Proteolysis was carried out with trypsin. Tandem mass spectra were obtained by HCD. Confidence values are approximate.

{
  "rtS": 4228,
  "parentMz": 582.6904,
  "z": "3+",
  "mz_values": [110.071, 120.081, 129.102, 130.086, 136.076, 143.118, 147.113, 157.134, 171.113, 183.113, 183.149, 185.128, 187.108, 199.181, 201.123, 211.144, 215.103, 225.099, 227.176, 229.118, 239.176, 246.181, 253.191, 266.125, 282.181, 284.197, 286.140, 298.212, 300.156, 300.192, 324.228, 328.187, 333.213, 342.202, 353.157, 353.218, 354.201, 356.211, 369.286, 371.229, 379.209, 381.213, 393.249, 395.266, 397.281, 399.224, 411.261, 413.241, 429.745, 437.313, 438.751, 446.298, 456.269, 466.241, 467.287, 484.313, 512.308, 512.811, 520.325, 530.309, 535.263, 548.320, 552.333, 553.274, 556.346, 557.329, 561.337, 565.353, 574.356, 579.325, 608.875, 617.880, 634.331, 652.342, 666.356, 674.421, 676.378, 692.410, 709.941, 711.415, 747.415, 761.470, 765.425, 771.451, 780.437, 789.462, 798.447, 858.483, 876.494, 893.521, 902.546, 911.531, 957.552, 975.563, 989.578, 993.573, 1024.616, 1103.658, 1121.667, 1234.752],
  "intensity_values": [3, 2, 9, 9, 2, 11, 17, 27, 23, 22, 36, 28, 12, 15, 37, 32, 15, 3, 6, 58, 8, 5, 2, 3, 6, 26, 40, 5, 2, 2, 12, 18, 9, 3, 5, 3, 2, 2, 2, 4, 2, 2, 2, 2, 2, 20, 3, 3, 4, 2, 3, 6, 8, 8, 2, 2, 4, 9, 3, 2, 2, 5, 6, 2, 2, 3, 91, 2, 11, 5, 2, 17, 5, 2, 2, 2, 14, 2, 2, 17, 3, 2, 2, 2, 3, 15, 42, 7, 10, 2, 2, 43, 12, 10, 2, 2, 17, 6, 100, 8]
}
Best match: LDVALLPLLSHQLSVK
Confidence: very high
PTMs: none
Explained intensity: 85%
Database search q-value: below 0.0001
Precursor neutral mass: 1745.049 Da
Residues the ladder does not order: L1-D2
Peak assignments:
m/z 110.071: immonium H
m/z 129.102: y1-H2O
m/z 130.086: y1-NH3
m/z 143.118: int VA-CO
m/z 147.113: y1
m/z 157.134: int AL-CO
m/z 171.113: int VA
m/z 183.149: int LP-CO
m/z 185.128: int AL
m/z 187.108: int SV
m/z 199.181: int LL-CO
m/z 201.123: a2
m/z 211.144: int LP
m/z 215.103: int DV
m/z 225.099: int SH
m/z 227.176: int LL
m/z 229.118: b2
m/z 246.181: y2
m/z 266.125: int HQ
m/z 284.197: int VAL
m/z 286.140: int DVA
m/z 298.212: int ALL
m/z 300.192: a3
m/z 324.228: int LLP
m/z 328.187: b3
m/z 333.213: y3
m/z 353.157: int SHQ
m/z 356.211: y6^2
m/z 371.229: a4
m/z 379.209: int HQL
m/z 381.213: b4-H2O
m/z 395.266: int ALLP
m/z 397.281: int VALL
m/z 399.224: b4
m/z 411.261: int PLLS
m/z 437.313: int LLPL
m/z 446.298: y4
m/z 456.269: y8^2
m/z 466.241: int LSHQ
m/z 484.313: a5
m/z 512.308: b5
m/z 512.811: y9^2
m/z 548.320: int PLLSH
m/z 552.333: y10-H2O^2
m/z 556.346: y5-H2O
m/z 557.329: y5-NH3
m/z 561.337: y10^2
m/z 574.356: y5
m/z 608.875: y11-H2O^2
m/z 617.880: y11^2
m/z 674.421: y12^2
m/z 676.378: int PLLSHQ
m/z 709.941: y13^2
m/z 711.415: y6
m/z 780.437: y7-H2O
m/z 798.447: y7
m/z 893.521: y8-H2O
m/z 911.531: y8
m/z 1024.616: y9
m/z 1103.658: y10-H2O
m/z 1121.667: y10
m/z 1234.752: y11